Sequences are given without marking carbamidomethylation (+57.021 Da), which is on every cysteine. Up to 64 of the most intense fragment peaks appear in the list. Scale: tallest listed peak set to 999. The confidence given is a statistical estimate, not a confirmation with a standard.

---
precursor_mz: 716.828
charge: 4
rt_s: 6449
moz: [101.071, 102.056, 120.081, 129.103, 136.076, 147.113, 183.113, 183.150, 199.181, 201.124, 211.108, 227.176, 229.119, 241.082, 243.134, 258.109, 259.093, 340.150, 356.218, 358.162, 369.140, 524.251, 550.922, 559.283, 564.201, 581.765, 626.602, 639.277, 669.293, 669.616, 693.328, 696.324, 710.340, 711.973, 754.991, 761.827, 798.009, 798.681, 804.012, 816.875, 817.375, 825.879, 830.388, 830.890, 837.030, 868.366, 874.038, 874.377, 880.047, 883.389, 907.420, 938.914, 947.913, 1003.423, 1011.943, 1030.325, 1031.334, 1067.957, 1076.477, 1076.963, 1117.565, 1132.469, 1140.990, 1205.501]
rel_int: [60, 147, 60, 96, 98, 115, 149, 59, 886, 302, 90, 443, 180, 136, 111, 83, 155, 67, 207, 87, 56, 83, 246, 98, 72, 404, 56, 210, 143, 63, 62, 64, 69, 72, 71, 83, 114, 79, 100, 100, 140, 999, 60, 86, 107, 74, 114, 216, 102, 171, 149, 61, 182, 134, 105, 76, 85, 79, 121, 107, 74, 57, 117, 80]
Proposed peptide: IIEVEEEQEDPYLN(deam)DRCRGGGPCK
Chance of being right: 99%
Elemental formula: C118H186N34O45S2 | Calculated monoisotopic mass: 2863.2753 Da | Bonds covered: 12 of 23 | Organism: Homo sapiens | Neutral mass: 2863.283 Da
Fragment matches: 825.879 = y14++, 199.181 = a2, 227.176 = b2, 581.765 = y10++, 201.124 = int EV-CO, 550.922 = y14+++, 639.277 = y11++, 356.218 = b3, 947.913 = y16++, 229.119 = int EV, 883.389 = y15++, 259.093 = int EE, 102.056 = imm(E), 817.375 = y14-H2O++ M+1, 241.082 = int EE-H2O, 1003.423 = y17-NH3++, 1140.990 = y19++, 147.113 = y1, 243.134 = int IE, 837.030 = y21+++, 1011.943 = y17++, 880.047 = y22+++, 804.012 = y20+++, 816.875 = y14-H2O++, 136.076 = imm(Y), 129.103 = y1-H2O, 211.108 = int EV-H2O, 358.162 = int EVE, 524.251 = y9++, 258.109 = int EQ, 1205.501 = y20++, 1067.957 = y18-NH3++, 340.150 = int EVE-H2O, 938.914 = y16-H2O++, 101.071 = imm(Q), 1132.469 = y19-NH3++

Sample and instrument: organism=Homo sapiens. The sample: material: colorectal tissue, microdissected cells (FFPE); clinical group: adenoma. Digestion protease: trypsin. Which fragmentation method? HCD.